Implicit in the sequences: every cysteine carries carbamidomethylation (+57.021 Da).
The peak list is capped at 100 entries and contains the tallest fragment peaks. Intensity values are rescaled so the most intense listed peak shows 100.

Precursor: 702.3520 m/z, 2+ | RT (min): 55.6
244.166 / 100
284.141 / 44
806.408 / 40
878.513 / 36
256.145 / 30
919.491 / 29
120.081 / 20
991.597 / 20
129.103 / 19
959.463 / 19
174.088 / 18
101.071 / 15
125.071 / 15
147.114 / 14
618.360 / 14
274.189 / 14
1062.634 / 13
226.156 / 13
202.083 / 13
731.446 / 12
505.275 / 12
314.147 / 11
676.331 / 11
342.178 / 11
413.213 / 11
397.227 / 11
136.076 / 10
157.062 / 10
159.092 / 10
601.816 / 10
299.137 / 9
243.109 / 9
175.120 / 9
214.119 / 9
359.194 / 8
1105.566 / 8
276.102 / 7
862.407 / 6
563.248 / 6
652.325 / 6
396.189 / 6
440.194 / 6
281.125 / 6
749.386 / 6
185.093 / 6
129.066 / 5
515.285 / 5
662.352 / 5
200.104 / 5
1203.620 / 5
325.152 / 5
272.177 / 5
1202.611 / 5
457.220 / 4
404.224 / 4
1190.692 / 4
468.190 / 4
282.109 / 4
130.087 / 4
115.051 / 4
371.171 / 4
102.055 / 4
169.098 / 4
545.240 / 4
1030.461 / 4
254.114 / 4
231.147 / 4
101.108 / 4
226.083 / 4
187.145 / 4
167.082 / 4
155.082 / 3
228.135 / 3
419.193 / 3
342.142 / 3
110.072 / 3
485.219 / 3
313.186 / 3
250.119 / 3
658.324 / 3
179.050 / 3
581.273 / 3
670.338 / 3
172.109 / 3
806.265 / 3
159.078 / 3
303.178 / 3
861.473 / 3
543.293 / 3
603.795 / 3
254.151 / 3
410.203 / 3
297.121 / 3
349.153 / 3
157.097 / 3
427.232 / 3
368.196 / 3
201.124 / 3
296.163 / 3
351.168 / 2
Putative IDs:
  NSPWLGSFGVDPK (prob. 99%)
Modifications: none; Theoretical neutral mass: 1402.6881 Da; Mass error: +0.9 ppm; Share of listed intensity explained: 42%; Bonds covered: 10 of 12; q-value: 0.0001; Neutral mass: 1402.689 Da
Annotated peaks:
imm K 101.108
imm F 120.081
y1-H2O 129.103
y1-NH3 130.087
y1 147.114
imm W 159.092
a2 174.088
b2 202.083
y2-H2O 226.156
y2 244.166
b3-H2O 281.125
b3-NH3 282.109
b3 299.137
internal GSFG 349.153
y3 359.194
internal SPW 371.171
internal PWL 397.227
internal FGVD 419.193
a4 457.220
b4-NH3 468.190
b4 485.219
y5 515.285
b5-NH3 581.273
y11++ 601.816
y6 662.352
y7 749.386
y8 806.408
y9 919.491
y10 1105.566
Likely co-fragmented peptide: VNQAIFLLTTGAR/2 at m/z 702.40, with y1 175.120, b2 214.119, y3 303.178, b3 342.178, y4 404.224, b4 413.213, y5 505.275, y6 618.360, y7 731.446, y8 878.513, y9 991.597, y10 1062.634, y11 1190.692

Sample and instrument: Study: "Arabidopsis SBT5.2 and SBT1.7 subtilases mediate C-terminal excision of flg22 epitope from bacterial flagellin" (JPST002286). Recorded for this sample: organism: Arabidopsis thaliana; strain: Columbia; material: submerged culture medium; genotype: wild type; medium: B5 liquid medium with 1% sucrose; extract: Lys-C/trypsin digest. Protease used: trypsin. Acquisition details: instrument Q Exactive, fragmentation HCD.